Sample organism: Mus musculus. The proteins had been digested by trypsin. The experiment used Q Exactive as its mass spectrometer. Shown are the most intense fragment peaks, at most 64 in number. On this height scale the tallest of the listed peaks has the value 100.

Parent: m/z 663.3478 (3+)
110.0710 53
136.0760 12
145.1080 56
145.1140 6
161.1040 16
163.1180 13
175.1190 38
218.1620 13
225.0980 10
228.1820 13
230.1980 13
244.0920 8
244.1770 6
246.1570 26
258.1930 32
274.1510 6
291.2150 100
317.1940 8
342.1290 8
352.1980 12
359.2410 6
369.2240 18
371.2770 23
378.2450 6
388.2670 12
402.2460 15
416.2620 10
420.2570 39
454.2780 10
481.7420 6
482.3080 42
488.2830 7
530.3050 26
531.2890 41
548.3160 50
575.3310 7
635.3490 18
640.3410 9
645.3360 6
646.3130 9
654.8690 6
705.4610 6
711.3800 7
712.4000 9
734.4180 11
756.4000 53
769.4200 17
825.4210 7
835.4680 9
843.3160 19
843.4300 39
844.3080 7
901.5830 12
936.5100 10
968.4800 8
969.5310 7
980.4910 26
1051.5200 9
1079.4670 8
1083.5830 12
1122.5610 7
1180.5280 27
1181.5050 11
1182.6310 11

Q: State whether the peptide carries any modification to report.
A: Yes, the peptide carries an iTRAQ 4-plex tag on the N-terminus.

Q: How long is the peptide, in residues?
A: 17 amino acid residues.

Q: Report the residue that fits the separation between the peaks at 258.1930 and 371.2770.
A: The match is leucine or isoleucine (L/I): gap 113.0840, residue mass 113.0841.

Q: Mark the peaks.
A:
* 175.1190 = y1
* 402.2460 = y3
* 530.3050 = y4
* 756.4000 = y6
* 843.4300 = y7
* 980.4910 = y8
* 1051.5200 = y9
* 1122.5610 = y10
* 258.1930 = b1
* 371.2770 = b2
* 712.4000 = b5
* 769.4200 = b6
* 825.4210 = y7-H2O
* 481.7420 = y8-H2O^2
* 230.1980 = a1
* 342.1290 = int PED
* 110.0710 = imm(H)
* 145.1080 = tag ion

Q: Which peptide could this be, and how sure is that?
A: (itraq4)-LIPEDGPAAHSPEQVQR
Confidence: 99%

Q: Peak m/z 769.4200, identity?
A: Peak at m/z 769.4200, assigned b6: the first 6 residues (LIPEDG), charge 1+.

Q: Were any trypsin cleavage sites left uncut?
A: It has none.

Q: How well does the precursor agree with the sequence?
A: Calculation gives m/z 663.3488, hence an error of -1.5 ppm.

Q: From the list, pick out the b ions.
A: b1, b2, b5 and b6.